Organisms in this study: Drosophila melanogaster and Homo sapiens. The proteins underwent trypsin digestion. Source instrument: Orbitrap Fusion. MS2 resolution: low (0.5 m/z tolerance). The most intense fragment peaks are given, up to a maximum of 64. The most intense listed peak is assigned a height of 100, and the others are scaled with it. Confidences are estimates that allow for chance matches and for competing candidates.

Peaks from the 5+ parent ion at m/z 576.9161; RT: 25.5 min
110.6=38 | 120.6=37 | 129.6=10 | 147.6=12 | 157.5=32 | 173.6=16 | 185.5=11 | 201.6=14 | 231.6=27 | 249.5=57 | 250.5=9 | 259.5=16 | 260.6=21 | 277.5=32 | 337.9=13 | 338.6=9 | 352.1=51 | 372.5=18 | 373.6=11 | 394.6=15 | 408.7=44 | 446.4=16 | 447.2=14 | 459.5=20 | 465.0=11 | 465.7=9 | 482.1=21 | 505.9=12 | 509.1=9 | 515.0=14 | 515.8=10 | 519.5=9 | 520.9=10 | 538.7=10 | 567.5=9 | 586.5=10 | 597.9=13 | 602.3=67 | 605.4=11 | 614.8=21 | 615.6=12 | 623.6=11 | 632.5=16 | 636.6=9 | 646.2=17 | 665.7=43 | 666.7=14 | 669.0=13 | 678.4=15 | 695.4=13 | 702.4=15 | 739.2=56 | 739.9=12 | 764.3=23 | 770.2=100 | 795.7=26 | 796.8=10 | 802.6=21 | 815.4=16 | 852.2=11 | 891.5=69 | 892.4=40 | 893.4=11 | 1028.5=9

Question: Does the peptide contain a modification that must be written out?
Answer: Negative.

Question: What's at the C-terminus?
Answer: K, lysine.

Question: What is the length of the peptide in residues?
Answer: 26 residues long.

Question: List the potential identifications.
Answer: EFLSPPANHGQLLFTSLHPVQGHILK [firm, 99%]

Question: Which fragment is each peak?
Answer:
770.2 y(21)(3+)
249.5 a(2)
739.2 y(13)(2+)
665.7 y(12)(2+)
120.6 F immonium
277.5 b(2)
795.7 y(14)(2+)
802.6 y(22)(3+)
260.6 y(2)
459.5 b(4)-H2O
852.2 y(15)(2+)
567.5 y(5)

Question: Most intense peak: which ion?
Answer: The annotation at m/z 770.2 is y(21)(3+), which stands for the last 21 residues (PANHGQLLFTSLHPVQGHILK), charge 3+.